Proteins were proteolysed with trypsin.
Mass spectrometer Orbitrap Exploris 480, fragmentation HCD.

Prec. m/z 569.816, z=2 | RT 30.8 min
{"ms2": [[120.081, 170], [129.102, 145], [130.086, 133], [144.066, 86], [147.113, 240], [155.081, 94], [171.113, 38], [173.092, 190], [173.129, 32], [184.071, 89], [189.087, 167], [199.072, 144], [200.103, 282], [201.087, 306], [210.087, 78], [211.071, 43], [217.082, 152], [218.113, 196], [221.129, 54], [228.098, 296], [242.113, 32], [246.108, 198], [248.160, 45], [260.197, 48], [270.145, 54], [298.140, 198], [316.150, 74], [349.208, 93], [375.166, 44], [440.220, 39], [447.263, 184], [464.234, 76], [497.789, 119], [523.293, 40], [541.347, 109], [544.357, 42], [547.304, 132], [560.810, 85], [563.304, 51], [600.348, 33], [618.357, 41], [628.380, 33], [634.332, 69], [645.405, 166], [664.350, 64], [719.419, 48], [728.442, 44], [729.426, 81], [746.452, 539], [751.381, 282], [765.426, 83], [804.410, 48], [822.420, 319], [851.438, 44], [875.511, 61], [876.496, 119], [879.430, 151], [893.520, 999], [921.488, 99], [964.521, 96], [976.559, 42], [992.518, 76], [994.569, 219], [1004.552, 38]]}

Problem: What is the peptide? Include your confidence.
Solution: [Carbamidomethyl]-STFTTRQIK (prob. 0.85); something else (prob. 0.15)

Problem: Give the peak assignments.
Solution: 120.081 is Imm-F, 129.102 is y1-H2O, 130.086 is y1-NH3, 147.113 is y1, 218.113 is a2, 228.098 is b2-H2O, 246.108 is b2, 260.197 is y2, 375.166 is b3-H2O, 440.220 is b7²⁺, 447.263 is y7²⁺, 497.789 is y8²⁺, 544.357 is y4, 560.810 is parent-H2O²⁺, 628.380 is y5-NH3, 645.405 is y5, 728.442 is y6-H2O, 729.426 is y6-NH3, 746.452 is y6, 851.438 is a7, 875.511 is y7-H2O, 876.496 is y7-NH3, 879.430 is b7, 893.520 is y7, 964.521 is a8, 976.559 is y8-H2O, 992.518 is b8, 994.569 is y8